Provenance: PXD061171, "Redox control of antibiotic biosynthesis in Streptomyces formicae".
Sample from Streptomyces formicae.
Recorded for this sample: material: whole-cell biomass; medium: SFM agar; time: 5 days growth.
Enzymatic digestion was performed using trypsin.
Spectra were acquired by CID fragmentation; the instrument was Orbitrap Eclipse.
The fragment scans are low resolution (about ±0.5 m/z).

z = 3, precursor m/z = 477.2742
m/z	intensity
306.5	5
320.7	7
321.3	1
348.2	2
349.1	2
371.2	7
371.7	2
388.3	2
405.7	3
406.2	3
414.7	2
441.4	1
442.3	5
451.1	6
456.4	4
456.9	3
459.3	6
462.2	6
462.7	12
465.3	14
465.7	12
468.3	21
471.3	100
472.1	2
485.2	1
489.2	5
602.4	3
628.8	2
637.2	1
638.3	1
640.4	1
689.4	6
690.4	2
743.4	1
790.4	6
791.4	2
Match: (tmtpro)-TPHTSLTVNR
Match confidence: 0.99
Monoisotopic mass: 1428.8010 Da; Error: -0.1 ppm; Share of listed intensity explained: 17%; Backbone bonds with an ion: 5 of 9; Protein match: Uncharacterized protein (KY5_3796, A0A291QBG5); Species: Streptomyces formicae
Fragment ions:
306.5	5	?
320.7	7	b3++
321.3	1	?
348.2	2	?
349.1	2	?
371.2	7	?
371.7	2	?
388.3	2	y3
405.7	3	?
406.2	3	?
414.7	2	?
441.4	1	?
442.3	5	?
451.1	6	?
456.4	4	?
456.9	3	?
459.3	6	?
462.2	6	?
462.7	12	b6-H2O++ or b6-NH3++
465.3	14	?
465.7	12	?
468.3	21	?
471.3	100	?
472.1	2	?
485.2	1	?
489.2	5	y4
602.4	3	y5
628.8	2	?
637.2	1	?
638.3	1	?
640.4	1	?
689.4	6	y6
690.4	2	y6 13C
743.4	1	?
790.4	6	y7
791.4	2	y7 13C